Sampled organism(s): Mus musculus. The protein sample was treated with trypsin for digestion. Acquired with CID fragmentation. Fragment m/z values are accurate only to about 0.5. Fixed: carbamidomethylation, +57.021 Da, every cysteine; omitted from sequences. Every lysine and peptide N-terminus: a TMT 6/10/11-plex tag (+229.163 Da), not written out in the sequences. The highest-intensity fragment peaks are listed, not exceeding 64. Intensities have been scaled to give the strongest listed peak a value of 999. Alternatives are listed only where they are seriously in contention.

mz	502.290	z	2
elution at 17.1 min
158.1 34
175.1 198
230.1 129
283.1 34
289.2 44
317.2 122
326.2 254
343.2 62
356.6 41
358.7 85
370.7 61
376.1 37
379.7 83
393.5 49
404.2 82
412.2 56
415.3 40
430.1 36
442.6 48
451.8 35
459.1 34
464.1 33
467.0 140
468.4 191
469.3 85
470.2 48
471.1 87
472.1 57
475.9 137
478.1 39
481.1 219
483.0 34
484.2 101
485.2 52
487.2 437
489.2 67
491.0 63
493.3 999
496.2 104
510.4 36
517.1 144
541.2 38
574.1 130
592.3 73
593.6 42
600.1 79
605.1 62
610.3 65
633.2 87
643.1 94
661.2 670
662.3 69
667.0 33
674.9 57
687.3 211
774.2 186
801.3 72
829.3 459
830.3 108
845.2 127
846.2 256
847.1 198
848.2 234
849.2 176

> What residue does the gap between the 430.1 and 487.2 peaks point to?
Observed 57.1, residue mass 57.0, matched to glycine (G).

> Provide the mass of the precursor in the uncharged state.
Taking the proton mass 1.00728 off the m/z and then multiplying by 2 gives 1002.565 Da.

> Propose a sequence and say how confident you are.
SSLGSPAR (confidence 99%)

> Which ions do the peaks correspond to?
158.1  y1-NH3+
175.1  y1+
289.2  a1+
317.2  b1+
326.2  y3-NH3+
343.2  y3+
376.1  a2+
404.2  b2+
412.2  y4-H2O+
430.1  y4+
487.2  y5+
489.2  a3+
493.3  precursor-H2O++
517.1  b3+
574.1  b4+
600.1  y6+
643.1  b5-H2O+
661.2  b5+
662.3  b5+ iso1
687.3  y7+
829.3  b7+
830.3  b7+ iso1